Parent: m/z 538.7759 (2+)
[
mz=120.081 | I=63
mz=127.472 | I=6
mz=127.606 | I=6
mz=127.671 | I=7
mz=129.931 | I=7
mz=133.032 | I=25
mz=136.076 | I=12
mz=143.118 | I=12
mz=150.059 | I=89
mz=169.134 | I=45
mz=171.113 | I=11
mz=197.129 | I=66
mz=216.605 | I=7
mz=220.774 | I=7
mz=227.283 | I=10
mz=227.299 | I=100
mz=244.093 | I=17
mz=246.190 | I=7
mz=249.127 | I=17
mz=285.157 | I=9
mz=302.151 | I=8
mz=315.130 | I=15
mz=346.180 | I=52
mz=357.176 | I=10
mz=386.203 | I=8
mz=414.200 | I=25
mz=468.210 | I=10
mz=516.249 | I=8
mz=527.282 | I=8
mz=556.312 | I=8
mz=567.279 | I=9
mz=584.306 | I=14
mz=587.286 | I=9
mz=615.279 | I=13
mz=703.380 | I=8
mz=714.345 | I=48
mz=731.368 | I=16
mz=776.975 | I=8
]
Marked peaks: y_1 +M at 150.059; y_2 +V at 249.127; y_3 +P at 346.180; b_2 +VA at 171.113; b_3 +N at 285.157; b_4 +E at 414.200; b_5 +I at 527.282; b_6 +G at 584.306; b_7 +F at 731.368; b_6-NH3 at 567.279; b_7-NH3 at 714.345; a_2 at 143.118; a_4 at 386.203; a_6 at 556.312; a_7 at 703.380; int(PV-CO) at 169.134; int(PV) at 197.129; int(NE) at 244.093; int(GFP) at 302.151; int(ANE) at 315.130; int(NEI) at 357.176; imm(F) at 120.081
Matches: {"VANEIGFPVM": "99%"}
Elemental formula: C49H77N11O14S
Calculated mass: 1075.5372 Da
Precursor mass error: +0.0 ppm
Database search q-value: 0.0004
Measured neutral mass: 1075.537 Da
Termini: one end was not made by the enzyme

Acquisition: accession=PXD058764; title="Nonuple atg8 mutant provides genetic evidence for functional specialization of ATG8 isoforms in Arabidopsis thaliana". Biological source: Arabidopsis thaliana. Sample details: strain: Col-0; material: seedlings, 7-day-old; extract: streptavidin pull-down of biotinylated proteins, on-bead trypsin digest. The peptides result from digestion with trypsin. MS/MS on Orbitrap Exploris 480, fragmentation by HCD.